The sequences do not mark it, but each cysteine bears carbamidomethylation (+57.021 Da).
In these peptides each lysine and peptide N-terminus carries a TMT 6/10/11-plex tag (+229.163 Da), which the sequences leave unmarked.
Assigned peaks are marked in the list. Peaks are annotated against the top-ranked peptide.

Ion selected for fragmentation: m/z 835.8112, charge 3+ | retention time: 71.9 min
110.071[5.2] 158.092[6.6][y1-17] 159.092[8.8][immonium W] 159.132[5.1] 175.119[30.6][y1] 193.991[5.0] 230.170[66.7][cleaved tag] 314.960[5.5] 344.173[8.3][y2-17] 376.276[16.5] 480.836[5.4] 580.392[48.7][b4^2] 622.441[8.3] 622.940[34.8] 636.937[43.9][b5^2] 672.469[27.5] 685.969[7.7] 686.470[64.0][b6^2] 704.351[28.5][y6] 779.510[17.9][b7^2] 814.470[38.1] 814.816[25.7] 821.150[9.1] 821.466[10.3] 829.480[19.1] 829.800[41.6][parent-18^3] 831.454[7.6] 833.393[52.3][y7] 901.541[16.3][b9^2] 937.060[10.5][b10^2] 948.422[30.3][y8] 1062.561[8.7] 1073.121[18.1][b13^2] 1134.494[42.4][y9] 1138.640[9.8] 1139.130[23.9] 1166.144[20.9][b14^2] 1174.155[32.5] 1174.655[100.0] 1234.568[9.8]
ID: KKTNLVWDEASGQWR 99%
Mods: only the fixed ones
Formula: C105[13C]12H184N27[15N]3O30
Monoisotopic mass: 2504.4108 Da
Matched intensity: 57%
Bond coverage: 9 of 14
Protein: Ribosome biogenesis regulatory protein homolog (Rrs1, Q9CYH6)
Protein's organism: Mus musculus
Precursor neutral mass: 2504.412 Da
Stretches of unproven order: K1-N4, S11-Q13

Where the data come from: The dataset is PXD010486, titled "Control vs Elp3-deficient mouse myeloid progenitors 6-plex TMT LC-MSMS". The biological source of the sample is Mus musculus. Sample details: material: bone marrow myeloid progenitor cells (Lineage- Sca1- Kit+); genotypes mixed: control (Elp3 floxed) and Elp3-deficient (Elp3 floxed vav-iCre), 3 each. Digestion protease: trypsin. Which instrument? Q Exactive.